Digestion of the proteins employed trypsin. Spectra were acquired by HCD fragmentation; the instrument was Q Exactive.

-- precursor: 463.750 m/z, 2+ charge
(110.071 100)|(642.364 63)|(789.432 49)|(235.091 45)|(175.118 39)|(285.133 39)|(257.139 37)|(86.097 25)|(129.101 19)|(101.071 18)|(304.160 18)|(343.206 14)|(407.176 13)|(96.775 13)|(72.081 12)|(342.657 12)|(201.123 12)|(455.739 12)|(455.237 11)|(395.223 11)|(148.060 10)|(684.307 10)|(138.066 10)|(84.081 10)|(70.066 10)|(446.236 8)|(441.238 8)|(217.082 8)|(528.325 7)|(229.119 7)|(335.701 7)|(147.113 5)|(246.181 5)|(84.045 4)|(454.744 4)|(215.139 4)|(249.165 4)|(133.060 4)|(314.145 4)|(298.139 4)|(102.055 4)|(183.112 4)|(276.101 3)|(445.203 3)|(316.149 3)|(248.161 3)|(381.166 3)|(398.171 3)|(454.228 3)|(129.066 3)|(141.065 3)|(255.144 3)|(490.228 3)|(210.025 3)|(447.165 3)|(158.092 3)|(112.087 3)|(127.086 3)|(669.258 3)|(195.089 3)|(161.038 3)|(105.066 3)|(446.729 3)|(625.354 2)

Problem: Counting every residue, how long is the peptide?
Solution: Residues: 7.

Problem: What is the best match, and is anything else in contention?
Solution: HFNK(cam)PAR - probable

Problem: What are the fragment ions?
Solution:
175.118: y1
343.206: y3
528.325: y4
642.364: y5
789.432: y6
395.223: y6 2+
285.133: b2
158.092: y1-NH3
381.166: b3-H2O
257.139: a2
454.744: prec-H2O 2+
455.237: prec-NH3 2+
70.066: imm. P
110.071: imm. H
112.087: imm. R-NH3
455.739: prec-NH3 2+ isotope